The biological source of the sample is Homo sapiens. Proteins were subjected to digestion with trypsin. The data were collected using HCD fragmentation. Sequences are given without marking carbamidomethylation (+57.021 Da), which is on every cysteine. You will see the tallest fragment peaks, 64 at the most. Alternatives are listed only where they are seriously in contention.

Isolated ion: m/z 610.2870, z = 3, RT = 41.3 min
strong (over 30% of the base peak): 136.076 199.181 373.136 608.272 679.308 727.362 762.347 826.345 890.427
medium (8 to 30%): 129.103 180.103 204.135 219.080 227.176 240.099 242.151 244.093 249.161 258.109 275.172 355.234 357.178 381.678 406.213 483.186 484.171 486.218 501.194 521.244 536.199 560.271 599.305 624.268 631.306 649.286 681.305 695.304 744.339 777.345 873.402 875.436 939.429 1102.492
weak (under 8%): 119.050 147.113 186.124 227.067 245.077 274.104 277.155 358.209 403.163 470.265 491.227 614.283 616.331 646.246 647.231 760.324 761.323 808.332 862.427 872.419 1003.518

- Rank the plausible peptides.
  1. ILQDEQYLM[+15.9949]ASDMAGK (confidence 99%)

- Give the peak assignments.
  y(1)-H2O+ at 129.103, immonium Y at 136.076, y(1)+ at 147.113, y(2)-H2O+ at 186.124, a(2)+ at 199.181, y(2)+ at 204.135, int(M[+15.9949]A) at 219.080, int(DE-H2O) at 227.067, b(2)+ at 227.176, int(EQ-H2O) at 240.099, int(LQ) at 242.151, int(QD) at 244.093, int(DE) at 245.077, int(YL-CO) at 249.161, int(EQ) at 258.109, int(ASD) at 274.104, y(3)+ at 275.172, int(YL) at 277.155, b(3)+ at 355.234, int(LQD) at 357.178, int(QDE) at 373.136, y(4)+ at 406.213, b(4)+ at 470.265, int(LQDE) at 486.218, int(QDEQ) at 501.194, y(5)+ at 521.244, int(DEQY) at 536.199, b(5)+ at 599.305, y(6)+ at 608.272, y(7)+ at 679.308, b(6)+ at 727.362, y(8)-CH4SO+ at 762.347, y(8)-H2O+ at 808.332, y(8)+ at 826.345, a(7)+ at 862.427, b(7)-H2O+ at 872.419, b(7)-NH3+ at 873.402, y(9)-CH4SO+ at 875.436, b(7)+ at 890.427, y(9)+ at 939.429, b(8)+ at 1003.518, y(10)+ at 1102.492

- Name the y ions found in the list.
  y1, y2, y3, y4, y5, y6, y7, y8, y9 and y10.

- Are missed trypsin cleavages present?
  None were missed.

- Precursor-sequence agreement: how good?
  Calculation gives m/z 610.2867, hence an error of +0.5 ppm.